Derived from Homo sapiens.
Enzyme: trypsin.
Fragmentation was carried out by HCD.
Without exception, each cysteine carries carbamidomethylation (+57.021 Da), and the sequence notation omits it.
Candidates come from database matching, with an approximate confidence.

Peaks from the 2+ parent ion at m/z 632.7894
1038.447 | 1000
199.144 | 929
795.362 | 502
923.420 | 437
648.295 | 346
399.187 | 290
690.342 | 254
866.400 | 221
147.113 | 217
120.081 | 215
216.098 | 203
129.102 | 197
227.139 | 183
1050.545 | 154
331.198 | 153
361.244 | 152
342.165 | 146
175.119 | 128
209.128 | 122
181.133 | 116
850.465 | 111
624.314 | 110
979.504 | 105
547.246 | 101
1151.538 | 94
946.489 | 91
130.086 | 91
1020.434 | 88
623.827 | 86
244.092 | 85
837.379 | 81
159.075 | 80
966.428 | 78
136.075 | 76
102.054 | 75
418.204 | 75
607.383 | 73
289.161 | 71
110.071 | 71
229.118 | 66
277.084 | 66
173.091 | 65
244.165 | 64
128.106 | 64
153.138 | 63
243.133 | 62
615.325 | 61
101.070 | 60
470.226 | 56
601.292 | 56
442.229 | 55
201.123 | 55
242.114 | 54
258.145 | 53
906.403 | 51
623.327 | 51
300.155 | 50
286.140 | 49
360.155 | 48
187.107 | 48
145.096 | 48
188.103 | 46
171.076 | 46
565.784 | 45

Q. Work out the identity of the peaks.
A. 102.05 [immonium E] | 120.08 [immonium F] | 175.12 [y1] | 199.14 [a2] | 201.12 [internal LD-CO] | 209.13 [b2-H2O] | 216.10 [internal EN-CO] | 227.14 [b2] | 229.12 [internal LD] | 244.09 [internal EN] | 286.14 [internal LDG] | 289.16 [y2] | 342.17 [b3] | 399.19 [b4] | 418.20 [y3] | 442.23 [a5] | 470.23 [b5] | 547.25 [y4] | 648.30 [y5] | 795.36 [y6] | 866.40 [y7] | 923.42 [y8] | 1020.43 [y9-H2O] | 1038.45 [y9] | 1151.54 [y10]

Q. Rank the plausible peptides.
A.
1. (ac)-ALDGAFTEENR (firm)

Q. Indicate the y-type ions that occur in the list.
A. y1, y2, y3, y4, y5, y6, y7, y8, y9 and y10.

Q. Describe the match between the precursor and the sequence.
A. The calculated m/z comes out at 632.7938, for an error of -7.0 ppm.

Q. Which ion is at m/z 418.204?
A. mz=418.204; ion=y3; description=the last 3 residues (ENR), charge 1+